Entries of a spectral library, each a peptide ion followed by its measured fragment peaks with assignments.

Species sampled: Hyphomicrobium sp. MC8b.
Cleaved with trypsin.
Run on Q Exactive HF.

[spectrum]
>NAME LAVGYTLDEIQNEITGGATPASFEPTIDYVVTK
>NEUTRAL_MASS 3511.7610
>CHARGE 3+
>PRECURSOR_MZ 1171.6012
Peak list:
(244.093,14) (int. NE);(248.161,17) (y2);(256.129,19) (int. PAS);
(287.135,13) (int. TGGA);(347.228,18) (y3);(357.182,10);
(372.150,9) (int. QNE);(405.210,11);(427.218,24) (int. PTID);
(532.239,33) (int. PASFE);(572.275,10);(587.317,9) (b6-18);
(590.287,12);(609.363,20) (y5);(671.337,11);
(689.351,18) (int. PTIDYV);(724.384,28) (y6);(788.416,10);
(833.434,10) (b8);(834.422,9) (y15^2);(943.439,10);
(944.461,12) (b9-18);(958.451,13);(962.487,16) (b9);
(1035.574,100) (y9);(1049.452,10);(1075.572,14) (b10);
(1163.518,11);(1164.614,25) (y10);(1203.618,11) (b11);
(1220.587,11);(1311.690,23) (y11);(1398.716,20) (y12);
(1446.713,20) (b13);(1469.750,10) (y13);(1557.817,19);
(1566.805,65) (y14);(1567.805,68) (y14 isotope);(1569.789,9);
(1667.830,11) (y15)
Assignment confidence: strong